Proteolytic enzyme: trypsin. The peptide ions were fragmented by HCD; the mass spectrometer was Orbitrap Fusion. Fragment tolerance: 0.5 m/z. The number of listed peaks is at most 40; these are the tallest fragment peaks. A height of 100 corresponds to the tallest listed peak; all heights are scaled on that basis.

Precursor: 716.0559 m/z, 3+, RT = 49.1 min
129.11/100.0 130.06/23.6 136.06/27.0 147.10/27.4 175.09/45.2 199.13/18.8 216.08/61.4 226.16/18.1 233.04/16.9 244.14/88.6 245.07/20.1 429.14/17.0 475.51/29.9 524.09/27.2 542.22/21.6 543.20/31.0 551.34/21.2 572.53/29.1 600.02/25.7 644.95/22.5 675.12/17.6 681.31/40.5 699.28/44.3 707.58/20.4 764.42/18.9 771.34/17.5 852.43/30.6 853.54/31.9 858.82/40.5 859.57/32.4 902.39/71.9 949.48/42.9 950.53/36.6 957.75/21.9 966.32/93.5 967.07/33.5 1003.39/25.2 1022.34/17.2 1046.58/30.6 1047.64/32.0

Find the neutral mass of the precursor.
2145.146 Da, where the mass equals 3 times (m/z − 1.00728).

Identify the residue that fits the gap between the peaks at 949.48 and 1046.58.
Measured gap 97.10 versus residue mass 97.05: a match to proline (P).

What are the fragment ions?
[(147.10, "y1 +K"), (244.14, "y2 +P"), (543.20, "y5 +LGE"), (852.43, "y8 +PVI"), (949.48, "y9 +P"), (475.51, "y9++"), (1046.58, "y10 +P"), (524.09, "y10++"), (572.53, "y11++ +P"), (771.34, "y14++ +ERL"), (902.39, "y17++ +SSS"), (966.32, "y18++ +Q"), (216.08, "b2 +SQ"), (1003.39, "b9"), (129.11, "y1-H2O"), (226.16, "y2-H2O"), (542.22, "b10-NH3++ or b10-H2O++"), (858.82, "b16++ or y16++")]

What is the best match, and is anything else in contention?
SQQSSSERLPPPPVILGEPK
Certainty: 99%

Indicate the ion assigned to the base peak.
m/z 129.11 is identified as y1-H2O, representing the last residue (K), charge 1+ after loss of water.